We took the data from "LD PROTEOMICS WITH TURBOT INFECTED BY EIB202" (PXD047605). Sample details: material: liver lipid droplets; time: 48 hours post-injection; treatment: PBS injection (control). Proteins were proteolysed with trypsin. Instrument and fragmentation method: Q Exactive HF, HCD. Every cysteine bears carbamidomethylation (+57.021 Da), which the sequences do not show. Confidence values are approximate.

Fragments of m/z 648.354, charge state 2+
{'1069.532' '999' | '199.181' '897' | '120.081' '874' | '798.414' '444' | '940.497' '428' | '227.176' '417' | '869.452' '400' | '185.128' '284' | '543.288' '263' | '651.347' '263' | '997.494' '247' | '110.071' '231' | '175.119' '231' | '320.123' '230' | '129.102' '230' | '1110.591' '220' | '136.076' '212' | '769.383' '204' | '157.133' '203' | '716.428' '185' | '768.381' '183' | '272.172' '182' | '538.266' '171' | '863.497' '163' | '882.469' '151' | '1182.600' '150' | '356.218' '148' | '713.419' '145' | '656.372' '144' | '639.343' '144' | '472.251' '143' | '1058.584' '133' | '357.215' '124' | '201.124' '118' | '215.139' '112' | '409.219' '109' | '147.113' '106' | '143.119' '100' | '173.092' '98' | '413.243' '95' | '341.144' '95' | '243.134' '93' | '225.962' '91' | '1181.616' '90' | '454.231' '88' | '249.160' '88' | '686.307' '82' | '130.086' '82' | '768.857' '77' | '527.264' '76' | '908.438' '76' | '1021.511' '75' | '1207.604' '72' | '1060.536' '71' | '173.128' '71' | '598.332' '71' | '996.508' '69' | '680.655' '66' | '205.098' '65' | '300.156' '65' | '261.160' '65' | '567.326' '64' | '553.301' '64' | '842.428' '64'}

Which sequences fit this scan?
- LIEAAFLEYAR (prob. 0.99)

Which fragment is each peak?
{"y1": 175.12, "y3": 409.22, "y4": 538.27, "y5": 651.35, "y6": 798.41, "y7": 869.45, "y8": 940.50, "y9": 1069.53, "b2": 227.18, "b3": 356.22, "a2": 199.18, "precursor-H2O^2+": 639.34, "int. IE-CO": 215.14, "int. IE": 243.13, "int. FL": 261.16, "immonium F": 120.08, "immonium Y": 136.08}

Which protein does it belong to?
WD repeat-containing protein 11 (WDR11, A0A8D3BNT4), residues 1179 to 1189.

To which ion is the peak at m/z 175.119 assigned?
The peak at m/z 175.119 is y1: the last residue (R), charge 1+.

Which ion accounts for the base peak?
Ion y9 is the peak at m/z 1069.532: the last 9 residues (EAAFLEYAR), charge 1+.